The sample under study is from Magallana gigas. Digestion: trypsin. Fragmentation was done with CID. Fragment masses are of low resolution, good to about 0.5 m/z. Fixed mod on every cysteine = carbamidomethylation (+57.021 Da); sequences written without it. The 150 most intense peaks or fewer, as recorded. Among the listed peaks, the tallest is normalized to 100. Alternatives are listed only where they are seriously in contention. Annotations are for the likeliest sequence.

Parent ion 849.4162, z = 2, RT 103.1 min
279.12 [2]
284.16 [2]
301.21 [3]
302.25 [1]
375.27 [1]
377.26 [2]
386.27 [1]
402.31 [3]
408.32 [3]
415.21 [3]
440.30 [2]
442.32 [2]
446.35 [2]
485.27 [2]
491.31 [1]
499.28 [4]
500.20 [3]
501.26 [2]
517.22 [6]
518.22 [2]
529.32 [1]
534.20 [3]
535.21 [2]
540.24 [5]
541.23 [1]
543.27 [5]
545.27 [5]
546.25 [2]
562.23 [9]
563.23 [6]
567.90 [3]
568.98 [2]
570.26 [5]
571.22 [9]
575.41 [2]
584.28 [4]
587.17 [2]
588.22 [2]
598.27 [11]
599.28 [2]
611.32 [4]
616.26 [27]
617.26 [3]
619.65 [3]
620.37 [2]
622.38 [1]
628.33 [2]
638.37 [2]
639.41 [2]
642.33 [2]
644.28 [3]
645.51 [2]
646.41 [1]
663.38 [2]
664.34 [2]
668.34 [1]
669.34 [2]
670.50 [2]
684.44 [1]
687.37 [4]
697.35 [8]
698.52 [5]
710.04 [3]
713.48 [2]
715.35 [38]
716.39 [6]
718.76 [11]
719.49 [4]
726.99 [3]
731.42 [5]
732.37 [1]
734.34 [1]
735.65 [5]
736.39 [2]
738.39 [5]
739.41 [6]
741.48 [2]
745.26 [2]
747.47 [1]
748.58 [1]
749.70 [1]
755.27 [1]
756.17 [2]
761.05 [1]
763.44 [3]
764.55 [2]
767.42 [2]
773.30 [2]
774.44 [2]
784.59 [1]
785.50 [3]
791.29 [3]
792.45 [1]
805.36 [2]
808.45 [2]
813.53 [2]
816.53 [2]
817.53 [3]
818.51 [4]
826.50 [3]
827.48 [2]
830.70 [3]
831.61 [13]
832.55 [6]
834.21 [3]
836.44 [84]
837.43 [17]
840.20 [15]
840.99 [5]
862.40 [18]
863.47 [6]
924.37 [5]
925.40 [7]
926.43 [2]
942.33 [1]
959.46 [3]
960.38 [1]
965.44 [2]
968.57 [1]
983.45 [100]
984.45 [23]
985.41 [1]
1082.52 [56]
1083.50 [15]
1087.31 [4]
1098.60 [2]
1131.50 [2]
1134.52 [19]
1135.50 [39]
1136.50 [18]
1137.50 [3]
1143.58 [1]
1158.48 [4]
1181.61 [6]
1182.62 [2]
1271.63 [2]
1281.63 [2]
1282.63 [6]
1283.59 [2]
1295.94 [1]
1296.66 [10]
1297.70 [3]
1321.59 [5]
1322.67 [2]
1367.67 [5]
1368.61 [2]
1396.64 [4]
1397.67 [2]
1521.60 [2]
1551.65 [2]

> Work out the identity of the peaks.
y3+ = 377.26, y4+ = 540.24, y5+ = 611.32, y7+ = 739.41, y8+ = 836.44, y9+ = 983.45, y10+ = 1082.52, y11+ = 1181.61, y12+ = 1296.66, y13+ = 1367.67, b5+ = 402.31, b6+ = 517.22, b7+ = 616.26, b8+ = 715.35, b9+ = 862.40, b10+ = 959.46, b13+ = 1158.48, b14+ = 1321.59, b16+ = 1551.65, b6-H2O+ = 499.28, b7-H2O+ = 598.27, b8-H2O+ = 697.35, a8+ = 687.37, precursor-H2O++ = 840.20, b6+ M+1 = 518.22, y4+ M+1 = 541.23, b7-H2O+ M+1 = 599.28, b7+ M+1 = 617.26, b8+ M+1 = 716.39, y8+ M+1 = 837.43, b9+ M+1 = 863.47, b10+ M+1 = 960.38, y9+ M+1 = 984.45, y10+ M+1 = 1083.50, y11+ M+1 = 1182.62, y12+ M+1 = 1297.70, b14+ M+1 = 1322.67, y13+ M+1 = 1368.61

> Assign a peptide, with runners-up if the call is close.
GAAMADVVFPGAAYTEK [99%]

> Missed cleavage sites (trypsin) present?
None present.

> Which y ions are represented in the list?
y3, y4, y5, y7, y8, y9, y10, y11, y12 and y13.

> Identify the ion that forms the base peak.
The peak at m/z 983.45 belongs to y9+, i.e. the last 9 residues (FPGAAYTEK), charge 1+.

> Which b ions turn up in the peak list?
b5, b6, b7, b8, b9, b10, b13, b14 and b16.